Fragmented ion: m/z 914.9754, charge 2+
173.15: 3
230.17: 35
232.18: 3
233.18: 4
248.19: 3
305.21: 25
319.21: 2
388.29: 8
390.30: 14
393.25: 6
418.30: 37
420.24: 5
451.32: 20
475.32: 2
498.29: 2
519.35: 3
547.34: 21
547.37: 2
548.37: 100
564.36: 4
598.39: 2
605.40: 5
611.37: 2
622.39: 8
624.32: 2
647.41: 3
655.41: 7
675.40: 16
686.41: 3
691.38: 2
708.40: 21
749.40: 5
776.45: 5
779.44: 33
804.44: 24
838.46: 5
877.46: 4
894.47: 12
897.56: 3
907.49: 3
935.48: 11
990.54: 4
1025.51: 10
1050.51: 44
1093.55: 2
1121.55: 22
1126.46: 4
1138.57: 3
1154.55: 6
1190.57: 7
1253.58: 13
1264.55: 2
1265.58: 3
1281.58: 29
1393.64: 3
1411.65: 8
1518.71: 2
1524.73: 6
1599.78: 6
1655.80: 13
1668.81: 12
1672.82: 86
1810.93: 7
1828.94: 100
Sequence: [TMTpro]-LEQEMDAC[Carbamidomethyl]PK[TMTpro]
Posterior probability: 99%
Mods: a TMTpro tag on the N-terminus, carbamidomethylation on C8 and a TMTpro tag on K10
Chemical formula: C65[13C]14H131N15[15N]4O25S2
Monoisotopic mass: 1827.9356 Da
Error: +0.4 ppm
Bonds covered: 9 of 9
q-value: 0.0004
Source protein: LIM domain-containing protein 1 (LIMD1, A0A9F2NB49)
Organism: Python bivittatus
Precursor neutral mass: 1827.936 Da
Stretches of unproven order: none
What each peak is:
305.21	tag ion
390.30	a1
418.30	b1
451.32	y1
519.35	a2
547.34	b2
548.37	y2
647.41	a3
675.40	b3
691.38	y3-NH3
708.40	y3
776.45	a4
779.44	y4
804.44	b4
894.47	y5
907.49	a5
935.48	b5
1025.51	y6
1050.51	b6
1093.55	a7
1121.55	b7
1154.55	y7
1253.58	a8
1264.55	b8-NH3
1265.58	y8-NH3
1281.58	b8
1393.64	y9-H2O
1411.65	y9
1828.94	precursor

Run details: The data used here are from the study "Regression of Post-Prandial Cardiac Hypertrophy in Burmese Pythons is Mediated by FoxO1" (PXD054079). organism=Python bivittatus. Sample details: material: heart ventricle tissue; mixed: pooled feeding timepoints (TMT multiplex). Proteins were subjected to digestion with trypsin. Instrument = Q Exactive HF-X. The peak lists were processed by MaxQuant, which moves fragments of known charge to their 1+ m/z.